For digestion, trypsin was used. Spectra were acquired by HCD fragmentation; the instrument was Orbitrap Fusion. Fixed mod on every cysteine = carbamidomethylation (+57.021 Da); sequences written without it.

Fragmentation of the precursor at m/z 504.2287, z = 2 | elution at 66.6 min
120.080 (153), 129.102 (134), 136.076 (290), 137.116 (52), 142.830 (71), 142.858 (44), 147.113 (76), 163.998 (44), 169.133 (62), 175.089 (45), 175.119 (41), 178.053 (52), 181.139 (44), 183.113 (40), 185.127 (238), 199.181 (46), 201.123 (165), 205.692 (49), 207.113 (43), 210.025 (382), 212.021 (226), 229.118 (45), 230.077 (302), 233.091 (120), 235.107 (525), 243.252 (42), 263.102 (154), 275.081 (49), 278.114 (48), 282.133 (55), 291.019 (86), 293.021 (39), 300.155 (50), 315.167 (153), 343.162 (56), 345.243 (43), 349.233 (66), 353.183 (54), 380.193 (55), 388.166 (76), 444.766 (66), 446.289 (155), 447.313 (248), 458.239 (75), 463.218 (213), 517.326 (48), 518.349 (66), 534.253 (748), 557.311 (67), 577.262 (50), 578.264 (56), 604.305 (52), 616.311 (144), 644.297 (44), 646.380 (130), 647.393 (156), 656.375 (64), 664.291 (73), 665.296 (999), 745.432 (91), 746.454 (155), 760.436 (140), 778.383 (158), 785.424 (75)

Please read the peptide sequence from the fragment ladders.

The precursor ion at m/z 504.2287 carries charge 2+, so its neutral mass is 1006.443 Da.

y ions in order from the C-terminus, measured from water plus a proton (19.018):
y1 185.127: +166.109 = R(+10.01)
y2 300.155: +115.028 = D
y3 463.218: +163.063 = Y
y4 534.253: +71.035 = A
y5 665.296: +131.043 = M
y6 778.383: +113.087 = L/I
The gap from the last y ion to the whole peptide (MH+) is 229.07, which corresponds to a gap, perhaps D + N

b series, N-terminal residue first, counted from a proton (1.007):
b? 230.077: +229.070 = a gap, perhaps D + N
b? 343.162: +113.085 = L/I

So far the sequence reads [229.070]LMAYDR(+10), with masses in place of the unread parts. Leu and Ile weigh the same, so both are written L.

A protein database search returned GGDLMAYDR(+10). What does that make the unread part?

The gap of 229.070 is GGD, calculated 229.070.
Peptide mass: 1006.442 Da (calculated).

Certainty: firm, 99%
Peak identities: y5 at 665.296 | y4 at 534.253 | b3 at 230.077 | Y immonium at 136.076 | y1 at 185.127 | y3 at 463.218 | y6 at 778.383 | a4 at 315.167 | b4 at 343.162 | y2 at 300.155